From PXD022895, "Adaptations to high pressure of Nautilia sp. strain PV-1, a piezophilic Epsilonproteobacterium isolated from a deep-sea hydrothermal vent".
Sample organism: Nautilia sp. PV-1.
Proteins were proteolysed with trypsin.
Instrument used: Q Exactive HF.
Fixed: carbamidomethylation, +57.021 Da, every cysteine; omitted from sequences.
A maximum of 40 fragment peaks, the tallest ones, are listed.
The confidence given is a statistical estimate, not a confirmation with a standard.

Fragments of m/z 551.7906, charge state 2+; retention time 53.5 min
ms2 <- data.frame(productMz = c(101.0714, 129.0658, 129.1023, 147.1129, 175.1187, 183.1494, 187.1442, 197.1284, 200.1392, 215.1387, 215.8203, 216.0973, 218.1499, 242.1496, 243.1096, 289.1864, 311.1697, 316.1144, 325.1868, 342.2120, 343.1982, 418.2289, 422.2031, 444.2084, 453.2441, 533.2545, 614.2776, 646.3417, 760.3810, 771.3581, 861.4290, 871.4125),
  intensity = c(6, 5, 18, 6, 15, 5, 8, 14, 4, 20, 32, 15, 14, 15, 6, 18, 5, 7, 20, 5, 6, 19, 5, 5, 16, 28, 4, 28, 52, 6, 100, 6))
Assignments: 147.1129 (y1 +K) | 218.1499 (y2 +A) | 289.1864 (y3 +A) | 418.2289 (y4 +E) | 533.2545 (y5 +D) | 646.3417 (y6 +I) | 760.3810 (y7 +N) | 861.4290 (y8 +T) | 129.0658 (b2 +GA) | 242.1496 (b3 +I) | 343.1982 (b4 +T) | 129.1023 (y1-H2O) | 200.1392 (y2-H2O) | 325.1868 (b4-H2O) | 101.0714 (a2) | 187.1442 (internal IT-CO) | 197.1284 (internal IT-H2O) | 215.1387 (internal IT) | 216.0973 (internal TN) | 316.1144 (internal DEA) | 444.2084 (internal TNID)
Ranked matches:
- GAITNIDEAAK 99%
Chemical formula: C46H79N13O18
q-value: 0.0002
Protein match: Cell division protein FtsA (ftsA, B9L9R6)
Location: 41-51
Precursor neutral mass: 1101.567 Da
Residues the ladder does not order: G1-A2